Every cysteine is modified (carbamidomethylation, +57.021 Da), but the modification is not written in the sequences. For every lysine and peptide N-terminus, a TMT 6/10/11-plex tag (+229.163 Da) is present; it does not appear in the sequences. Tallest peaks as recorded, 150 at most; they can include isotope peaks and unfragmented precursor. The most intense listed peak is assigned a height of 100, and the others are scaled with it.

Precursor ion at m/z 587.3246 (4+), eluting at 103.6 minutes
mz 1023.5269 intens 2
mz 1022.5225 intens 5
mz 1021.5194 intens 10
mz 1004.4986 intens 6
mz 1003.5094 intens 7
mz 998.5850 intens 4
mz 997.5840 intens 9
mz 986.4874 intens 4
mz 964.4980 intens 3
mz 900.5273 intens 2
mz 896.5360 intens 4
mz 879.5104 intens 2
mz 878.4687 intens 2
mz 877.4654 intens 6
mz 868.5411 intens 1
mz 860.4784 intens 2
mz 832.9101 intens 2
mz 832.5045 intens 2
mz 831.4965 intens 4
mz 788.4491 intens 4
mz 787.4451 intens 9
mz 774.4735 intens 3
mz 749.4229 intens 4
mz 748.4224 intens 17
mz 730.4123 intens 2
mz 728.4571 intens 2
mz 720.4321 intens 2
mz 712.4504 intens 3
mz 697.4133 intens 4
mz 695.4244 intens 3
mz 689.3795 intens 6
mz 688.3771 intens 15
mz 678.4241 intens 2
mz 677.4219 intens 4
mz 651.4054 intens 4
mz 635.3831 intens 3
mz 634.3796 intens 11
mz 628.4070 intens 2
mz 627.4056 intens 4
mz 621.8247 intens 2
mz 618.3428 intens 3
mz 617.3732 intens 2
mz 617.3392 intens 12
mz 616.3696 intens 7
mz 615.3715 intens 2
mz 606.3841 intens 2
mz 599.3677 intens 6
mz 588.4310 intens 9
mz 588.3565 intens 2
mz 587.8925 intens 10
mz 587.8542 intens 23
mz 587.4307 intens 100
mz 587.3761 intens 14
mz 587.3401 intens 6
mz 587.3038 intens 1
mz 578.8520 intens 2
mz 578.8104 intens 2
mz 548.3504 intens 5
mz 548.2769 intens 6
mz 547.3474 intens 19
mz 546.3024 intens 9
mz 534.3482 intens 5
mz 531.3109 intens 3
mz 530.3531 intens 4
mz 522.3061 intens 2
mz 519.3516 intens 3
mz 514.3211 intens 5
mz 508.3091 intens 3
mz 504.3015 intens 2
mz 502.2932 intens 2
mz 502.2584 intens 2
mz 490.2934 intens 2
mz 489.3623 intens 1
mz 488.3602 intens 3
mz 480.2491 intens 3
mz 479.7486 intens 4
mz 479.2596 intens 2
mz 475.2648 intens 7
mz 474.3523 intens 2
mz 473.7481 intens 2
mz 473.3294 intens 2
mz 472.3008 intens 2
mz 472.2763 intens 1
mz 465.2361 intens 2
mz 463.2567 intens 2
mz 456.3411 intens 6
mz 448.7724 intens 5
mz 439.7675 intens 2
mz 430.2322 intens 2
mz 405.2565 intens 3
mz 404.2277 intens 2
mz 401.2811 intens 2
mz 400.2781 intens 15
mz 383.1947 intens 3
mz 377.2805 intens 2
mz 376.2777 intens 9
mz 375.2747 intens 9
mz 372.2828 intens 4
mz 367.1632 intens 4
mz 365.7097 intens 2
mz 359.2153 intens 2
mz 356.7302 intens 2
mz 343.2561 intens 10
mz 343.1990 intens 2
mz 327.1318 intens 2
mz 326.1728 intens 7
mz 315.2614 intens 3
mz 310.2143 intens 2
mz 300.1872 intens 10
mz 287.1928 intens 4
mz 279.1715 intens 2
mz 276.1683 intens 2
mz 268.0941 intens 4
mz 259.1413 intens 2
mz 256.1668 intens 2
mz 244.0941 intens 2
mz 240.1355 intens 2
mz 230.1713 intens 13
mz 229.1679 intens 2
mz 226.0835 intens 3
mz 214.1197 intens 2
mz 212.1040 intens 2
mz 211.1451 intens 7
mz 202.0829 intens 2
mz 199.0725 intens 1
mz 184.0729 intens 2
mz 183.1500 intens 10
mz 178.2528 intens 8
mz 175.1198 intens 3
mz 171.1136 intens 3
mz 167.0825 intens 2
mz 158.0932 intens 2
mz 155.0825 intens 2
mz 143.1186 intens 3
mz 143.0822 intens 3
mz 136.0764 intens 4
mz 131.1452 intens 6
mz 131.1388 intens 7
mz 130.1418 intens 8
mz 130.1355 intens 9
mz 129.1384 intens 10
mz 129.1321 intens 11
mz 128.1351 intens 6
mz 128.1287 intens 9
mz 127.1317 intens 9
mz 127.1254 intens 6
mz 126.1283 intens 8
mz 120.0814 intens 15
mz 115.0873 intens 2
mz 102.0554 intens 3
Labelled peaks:
* 175.1198 = y1+ +R
* 276.1683 = y2+ +T
* 404.2277 = y3+ +Q
* 475.2648 = y4+ +A
* 546.3024 = y5+ +A
* 617.3392 = y6+ +A
* 688.3771 = y7+ +A
* 787.4451 = y8+ +V
* 900.5273 = y9+ +I
* 997.5840 = y10+ +P
* 287.1928 = b1+ +G
* 400.2781 = b2+ +L
* 547.3474 = b3+ +F
* 634.3796 = b4+ +S
* 748.4224 = b5+ +N
* 877.4654 = b6+ +E
* 964.4980 = b7+ +S
* 1021.5194 = b8+ +G
* 158.0932 = y1-NH3+
* 259.1413 = y2-NH3+
* 490.2934 = y10-H2O++
* 616.3696 = b4-H2O+
* 730.4123 = b5-H2O+
* 1003.5094 = b8-H2O+
* 1004.4986 = b8-NH3+
* 372.2828 = a2+
* 519.3516 = a3+
* 606.3841 = a4+
* 720.4321 = a5+
* 115.0873 = internal AA-CO
* 143.0822 = internal AA
* 143.1186 = internal GL-CO
* 171.1136 = internal GL
* 183.1500 = internal PI-CO
* 184.0729 = internal SN-H2O
* 202.0829 = internal SN
* 211.1451 = internal PI
* 214.1197 = internal AAA
* 226.0835 = internal NE-H2O
* 244.0941 = internal NE
* 310.2143 = internal PIV
* 102.0554 = E immonium
* 120.0814 = F immonium
* 230.1713 = cleaved tag
* 126.1283 = tag reporter
* 127.1254 = tag reporter
* 127.1317 = tag reporter
* 128.1287 = tag reporter
* 128.1351 = tag reporter
* 129.1321 = tag reporter
* 129.1384 = tag reporter
* 130.1355 = tag reporter
* 130.1418 = tag reporter
* 131.1388 = tag reporter
* 131.1452 = tag reporter
* 401.2811 = b2+ 13C
* 548.3504 = b3+ 13C
* 617.3732 = b4-H2O+ 13C
* 618.3428 = y6+ 13C
* 635.3831 = b4+ 13C
* 689.3795 = y7+ 13C
* 749.4229 = b5+ 13C
* 788.4491 = y8+ 13C
* 878.4687 = b6+ 13C
* 998.5850 = y10+ 13C
* 1022.5225 = b8+ 13C
* 1023.5269 = b8+ 13C2
Call: GLFSNESGLGSAPIVAAAAQTR, probability 99%
Formula: C99[13C]4H169N28[15N]O33
Calculated monoisotopic mass: 2345.2542 Da
Share of listed intensity explained: 49%
Protein match: Amino acid carrier protein (Dhaf_4884, B8G0E2)
Location: 269-290

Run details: The sample was sourced from Desulfitobacterium hafniense DCB-2. Experimental condition: strain: DCB-2; material: cells; extract: OFF-Gel peptide fraction; fraction: 07. Peptides were generated by digestion with trypsin. The peptide ions were fragmented by HCD; the mass spectrometer was Orbitrap Fusion Lumos.